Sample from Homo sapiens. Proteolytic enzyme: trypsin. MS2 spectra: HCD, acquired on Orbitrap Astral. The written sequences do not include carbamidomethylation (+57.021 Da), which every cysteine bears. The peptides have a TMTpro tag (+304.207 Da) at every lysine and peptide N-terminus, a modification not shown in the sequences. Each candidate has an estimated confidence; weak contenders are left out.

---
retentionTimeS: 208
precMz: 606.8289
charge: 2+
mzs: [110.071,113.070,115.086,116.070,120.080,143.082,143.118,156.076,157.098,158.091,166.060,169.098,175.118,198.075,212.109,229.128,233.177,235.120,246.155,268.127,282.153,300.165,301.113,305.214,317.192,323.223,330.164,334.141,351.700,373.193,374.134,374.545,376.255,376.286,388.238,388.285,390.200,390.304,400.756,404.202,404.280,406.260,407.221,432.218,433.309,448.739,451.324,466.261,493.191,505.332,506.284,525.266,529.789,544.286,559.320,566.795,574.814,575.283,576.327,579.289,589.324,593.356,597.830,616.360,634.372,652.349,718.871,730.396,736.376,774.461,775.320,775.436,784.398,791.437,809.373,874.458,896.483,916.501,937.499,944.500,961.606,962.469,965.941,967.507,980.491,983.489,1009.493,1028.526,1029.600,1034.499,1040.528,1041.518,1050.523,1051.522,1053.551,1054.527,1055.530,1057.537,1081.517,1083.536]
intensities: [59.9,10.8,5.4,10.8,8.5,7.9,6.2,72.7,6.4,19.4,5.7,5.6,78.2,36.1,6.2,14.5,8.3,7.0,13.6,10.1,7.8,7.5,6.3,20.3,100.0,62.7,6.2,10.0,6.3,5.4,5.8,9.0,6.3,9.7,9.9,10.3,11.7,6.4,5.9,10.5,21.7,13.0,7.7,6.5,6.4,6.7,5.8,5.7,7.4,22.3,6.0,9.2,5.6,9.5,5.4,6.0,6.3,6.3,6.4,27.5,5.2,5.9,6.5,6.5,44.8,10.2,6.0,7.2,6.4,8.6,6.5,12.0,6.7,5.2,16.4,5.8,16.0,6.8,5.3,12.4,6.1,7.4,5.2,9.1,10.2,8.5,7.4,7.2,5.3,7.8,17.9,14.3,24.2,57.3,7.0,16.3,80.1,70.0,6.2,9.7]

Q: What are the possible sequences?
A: VTEFDAAR (0.99)

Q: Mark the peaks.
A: {"y3": 317.192, "y1": 175.118, "b3": 634.372, "y5": 579.289, "b2": 505.332, "b1": 404.280, "intact tag": 305.214, "y1-17": 158.091, "y7": 809.373, "y2-17": 229.128, "y2": 246.155, "internal FDA": 334.141, "a1": 376.286, "b6": 967.507, "imm. F": 120.080, "y3-17": 300.165, "internal TEFD": 493.191, "parent-18(2+)": 597.830, "b3-18": 616.360, "y4": 432.218}

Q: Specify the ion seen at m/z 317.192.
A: The signal at m/z 317.192 corresponds to y3, namely the last 3 residues (AAR), charge 1+.

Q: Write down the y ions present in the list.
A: y1, y2, y3, y4, y5 and y7.

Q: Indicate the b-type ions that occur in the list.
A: b1, b2, b3 and b6.